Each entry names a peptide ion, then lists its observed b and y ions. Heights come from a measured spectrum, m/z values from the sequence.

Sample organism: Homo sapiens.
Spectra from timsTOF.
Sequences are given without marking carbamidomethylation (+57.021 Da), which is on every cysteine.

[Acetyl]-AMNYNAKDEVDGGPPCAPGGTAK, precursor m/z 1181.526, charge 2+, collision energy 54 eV
530.29 999 y6
601.33 400 y7
707.28 494 b6
761.36 252 y8
950.40 242 b8
955.47 410 y10
1069.51 200 y12
1184.54 558 y13
1293.54 200 b11

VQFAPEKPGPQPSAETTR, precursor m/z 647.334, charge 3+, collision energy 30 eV
228.13 795 b2
375.20 290 b3
570.79 562 y11++
590.31 573 b11++
747.88 999 y14++
761.38 369 y7
783.40 726 y15++
856.93 324 y16++
1140.56 238 y11

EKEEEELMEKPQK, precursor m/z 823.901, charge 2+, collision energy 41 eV
372.22 503 y3
387.19 999 b3
500.32 462 y4
516.23 908 b4
629.36 330 y5
645.27 644 b5
760.40 355 y6
774.32 520 b6
873.49 462 y7
887.40 735 b7
1002.53 438 y8
1147.48 570 b9
1260.61 190 y10
1389.66 446 y11